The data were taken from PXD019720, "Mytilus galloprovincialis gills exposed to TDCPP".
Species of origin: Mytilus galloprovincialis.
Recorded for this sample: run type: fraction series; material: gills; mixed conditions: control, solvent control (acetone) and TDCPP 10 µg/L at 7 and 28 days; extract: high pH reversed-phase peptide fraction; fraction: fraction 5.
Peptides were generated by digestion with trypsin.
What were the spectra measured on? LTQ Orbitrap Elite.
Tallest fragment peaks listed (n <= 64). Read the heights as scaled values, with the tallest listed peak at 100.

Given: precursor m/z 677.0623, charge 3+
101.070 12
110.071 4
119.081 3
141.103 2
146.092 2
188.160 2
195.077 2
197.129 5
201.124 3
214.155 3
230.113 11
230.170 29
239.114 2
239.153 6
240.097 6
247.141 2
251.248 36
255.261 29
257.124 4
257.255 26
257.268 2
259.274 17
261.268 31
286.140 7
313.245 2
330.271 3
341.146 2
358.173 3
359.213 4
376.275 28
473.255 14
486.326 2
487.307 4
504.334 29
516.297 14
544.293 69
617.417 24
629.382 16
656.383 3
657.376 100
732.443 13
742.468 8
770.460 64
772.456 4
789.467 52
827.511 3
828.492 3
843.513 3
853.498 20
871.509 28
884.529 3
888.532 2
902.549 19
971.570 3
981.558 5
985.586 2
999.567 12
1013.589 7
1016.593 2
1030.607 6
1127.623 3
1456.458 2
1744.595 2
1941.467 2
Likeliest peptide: [TMT6plex]-ENALLTQQLGDLQK[TMT6plex] [secure, 99%]
Mods: a TMT 6/10/11-plex tag on the N-terminus and a TMT 6/10/11-plex tag on K14; Formula: C83[13C]8H155N21[15N]2O28; Calculated mass: 2028.1621 Da; Explained intensity: 74%; Backbone bonds with an ion: 13 of 13; Protein: Uncharacterized protein (MGAL_10B076897, A0A8B6DI09); Protein's organism: Mytilus galloprovincialis
Fragment annotation: 657.376: b4; 544.293: b3; 770.460: b5; 789.467: y5; 504.334: y2; 230.170: whole tag; 376.275: y1; 871.509: b6; 617.417: y3; 853.498: b6-H2O; 902.549: y6; 629.382: a4; 473.255: b2; 516.297: a3; 732.443: y4; 101.070: Imm-Q; 999.567: b7; 230.113: internal TQ; 742.468: a5; 1013.589: y7-NH3; 286.140: internal LGD; 1030.607: y7; 981.558: b7-H2O; 487.307: y2-NH3; 359.213: b1; 257.124: internal QQ; 971.570: a7; 358.173: internal TQQ; 843.513: a6; 1127.623: b8; 486.326: y2-H2O